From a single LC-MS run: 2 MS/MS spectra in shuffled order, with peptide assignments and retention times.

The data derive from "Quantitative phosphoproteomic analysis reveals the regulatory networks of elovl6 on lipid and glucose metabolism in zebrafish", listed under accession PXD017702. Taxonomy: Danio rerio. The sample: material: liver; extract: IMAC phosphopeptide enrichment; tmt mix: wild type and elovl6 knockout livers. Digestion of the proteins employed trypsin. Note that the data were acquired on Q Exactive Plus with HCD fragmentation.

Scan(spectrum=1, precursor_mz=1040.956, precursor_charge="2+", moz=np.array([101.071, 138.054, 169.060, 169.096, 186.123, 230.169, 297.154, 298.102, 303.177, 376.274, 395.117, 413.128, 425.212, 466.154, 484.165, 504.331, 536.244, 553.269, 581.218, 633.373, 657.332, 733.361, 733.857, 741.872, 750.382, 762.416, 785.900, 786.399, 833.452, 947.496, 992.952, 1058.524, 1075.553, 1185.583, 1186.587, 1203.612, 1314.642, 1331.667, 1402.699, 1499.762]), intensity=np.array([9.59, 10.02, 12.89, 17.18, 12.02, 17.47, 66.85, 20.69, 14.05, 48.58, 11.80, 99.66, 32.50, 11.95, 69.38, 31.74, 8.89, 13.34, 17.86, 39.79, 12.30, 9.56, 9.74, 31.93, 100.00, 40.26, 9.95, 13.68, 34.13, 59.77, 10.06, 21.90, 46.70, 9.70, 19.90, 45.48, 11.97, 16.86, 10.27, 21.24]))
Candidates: {"[+42.0106]-S[+79.9663]GEDAPAQQQNAEEQK[+229.1629]": "confident, 99%"}
Explained peaks: 101.071 (imm Q) | 169.060 (b2-H3PO4) | 169.096 (AP internal) | 230.169 (tag ion) | 297.154 (PAQ internal) | 298.102 (b3-H3PO4) | 376.274 (y1) | 413.128 (b4-H3PO4) | 425.212 (PAQQ internal) | 484.165 (b5-H3PO4) | 504.331 (y2) | 553.269 (PAQQQ internal) | 581.218 (b6-H3PO4) | 633.373 (y3) | 657.332 (y9-H2O²⁺) | 741.872 (y11-NH3²⁺) | 750.382 (y11²⁺) | 762.416 (y4) | 785.900 (y12²⁺) | 786.399 (y12²⁺+i) | 833.452 (y5) | 947.496 (y6) | 1058.524 (y7-NH3) | 1075.553 (y7) | 1186.587 (y8-NH3) | 1203.612 (y8) | 1314.642 (y9-NH3) | 1331.667 (y9) | 1402.699 (y10) | 1499.762 (y11)
Elution time: 18.4 minutes

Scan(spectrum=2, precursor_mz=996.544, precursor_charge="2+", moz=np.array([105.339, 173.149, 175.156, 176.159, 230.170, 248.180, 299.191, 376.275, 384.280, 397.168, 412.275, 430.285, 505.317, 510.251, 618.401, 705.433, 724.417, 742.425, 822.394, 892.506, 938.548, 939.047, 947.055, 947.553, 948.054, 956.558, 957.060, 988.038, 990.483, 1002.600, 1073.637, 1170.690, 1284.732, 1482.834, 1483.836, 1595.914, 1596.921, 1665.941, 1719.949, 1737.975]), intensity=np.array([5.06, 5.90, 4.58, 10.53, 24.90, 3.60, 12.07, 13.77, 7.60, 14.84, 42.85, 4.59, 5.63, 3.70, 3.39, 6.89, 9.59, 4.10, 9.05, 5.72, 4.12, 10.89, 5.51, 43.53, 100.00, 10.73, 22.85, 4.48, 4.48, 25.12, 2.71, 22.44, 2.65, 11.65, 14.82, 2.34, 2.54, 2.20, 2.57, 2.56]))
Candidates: {"[+229.1629]-S[+79.9663]LPTNPAPSLSLEK[+229.1629]": "confident, 99%"}
Explained peaks: 230.170 (tag ion) | 376.275 (y1) | 397.168 (b1) | 412.275 (b2-H3PO4) | 505.317 (y2) | 510.251 (b2) | 618.401 (y3) | 705.433 (y4) | 724.417 (b5-H3PO4) | 822.394 (b5) | 892.506 (b7-H3PO4) | 947.553 (p-H3PO4²⁺) | 988.038 (p-NH3²⁺) | 990.483 (b7) | 1002.600 (y7) | 1073.637 (y8) | 1170.690 (y9) | 1284.732 (y10) | 1482.834 (y12) | 1483.836 (y12+i) | 1595.914 (y13) | 1596.921 (y13+i)
Elution time: 43.5 minutes